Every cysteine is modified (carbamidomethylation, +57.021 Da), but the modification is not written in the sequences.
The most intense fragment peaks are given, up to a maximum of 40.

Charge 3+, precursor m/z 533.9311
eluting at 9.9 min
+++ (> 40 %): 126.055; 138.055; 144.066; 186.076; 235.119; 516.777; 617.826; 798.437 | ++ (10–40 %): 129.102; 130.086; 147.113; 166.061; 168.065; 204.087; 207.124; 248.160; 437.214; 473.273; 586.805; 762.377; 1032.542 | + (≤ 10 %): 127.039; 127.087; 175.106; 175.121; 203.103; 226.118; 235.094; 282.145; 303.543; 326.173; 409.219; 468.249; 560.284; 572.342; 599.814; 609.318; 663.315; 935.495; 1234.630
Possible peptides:
* TTPHPEVPQTK with O-linked sugar of composition HexNAc1Hex1 (+365.132 Da); the site is not settled: 90%
Annotated peaks:
m/z 129.102: y1-H2O
m/z 130.086: y1-NH3
m/z 138.055: HexNAc fragment
m/z 144.066: HexNAc fragment
m/z 147.113: y1
m/z 168.065: HexNAc-2H2O
m/z 175.106: a2
m/z 186.076: HexNAc-H2O
m/z 203.103: b2
m/z 204.087: HexNAc
m/z 207.124: int(PH-CO)
m/z 226.118: int(PQ)
m/z 235.119: int(PH)
m/z 248.160: y2
m/z 282.145: b3-H2O
m/z 326.173: int(PEV)
m/z 409.219: a4
m/z 437.214: b4
m/z 468.249: y8++
m/z 473.273: y4
m/z 516.777: y9++
m/z 560.284: int(PHPEV)
m/z 572.342: y5
m/z 617.826: Y0++
m/z 663.315: b6
m/z 762.377: b7
m/z 798.437: y7
m/z 935.495: y8
m/z 1032.542: y9

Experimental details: The sample comes from Homo sapiens. Sample conditions: material: aortic valve leaflet; extract: 4 M guanidine hydrochloride extract (core matrisome), deglycosylated. The digesting enzyme was trypsin. Peptides were fragmented with HCD and the spectra were recorded on Q Exactive HF.